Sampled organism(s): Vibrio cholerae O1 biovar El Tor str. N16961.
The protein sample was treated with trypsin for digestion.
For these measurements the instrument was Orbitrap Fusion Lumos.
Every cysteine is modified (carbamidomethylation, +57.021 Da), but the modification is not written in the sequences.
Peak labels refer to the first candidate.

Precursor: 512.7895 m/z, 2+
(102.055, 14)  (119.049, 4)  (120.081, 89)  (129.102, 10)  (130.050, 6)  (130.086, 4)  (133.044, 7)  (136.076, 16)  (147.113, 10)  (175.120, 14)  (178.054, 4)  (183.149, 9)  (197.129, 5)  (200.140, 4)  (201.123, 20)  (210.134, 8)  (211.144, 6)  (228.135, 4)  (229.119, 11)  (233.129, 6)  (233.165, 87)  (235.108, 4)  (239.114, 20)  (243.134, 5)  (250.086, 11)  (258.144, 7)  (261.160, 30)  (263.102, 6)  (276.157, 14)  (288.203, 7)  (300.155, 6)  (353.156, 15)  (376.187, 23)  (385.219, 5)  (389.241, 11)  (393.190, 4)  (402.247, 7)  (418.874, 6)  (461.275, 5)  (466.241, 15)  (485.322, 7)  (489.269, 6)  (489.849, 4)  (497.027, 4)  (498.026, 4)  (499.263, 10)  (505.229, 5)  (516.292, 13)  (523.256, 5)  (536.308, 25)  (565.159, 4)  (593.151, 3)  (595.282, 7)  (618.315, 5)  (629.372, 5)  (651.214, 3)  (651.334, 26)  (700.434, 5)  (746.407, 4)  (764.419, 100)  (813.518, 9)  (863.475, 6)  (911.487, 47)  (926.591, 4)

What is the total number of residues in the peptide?
8 residues long.

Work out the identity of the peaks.
ion	m/z
y1+	147.113
y2+	276.157
y3+	389.241
y4+	536.308
y5+	651.334
y6+	764.419
y7+	911.487
b2+	261.160
b4+	489.269
y1-H2O+	129.102
y1-NH3+	130.086
y2-H2O+	258.144
y6-H2O+	746.407
a2+	233.165
a4+	461.275
int. LD-CO	201.123
int. LD	229.119
int. DF-CO	235.108
int. LE	243.134
int. DF	263.102
int. FLD	376.187
int. DFLE	505.229
int. FLDF	523.256
E immonium	102.055
F immonium	120.081

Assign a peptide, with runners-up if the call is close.
- LFLDFLEK (99%)

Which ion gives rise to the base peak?
m/z 764.419: y6+, the last 6 residues (LDFLEK), charge 1+.

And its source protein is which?
Acyl-[acyl-carrier-protein]--UDP-N-acetylglucosamine O-acyltransferase (lpxA, Q9KPW4), residues 248 to 255.

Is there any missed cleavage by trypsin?
No.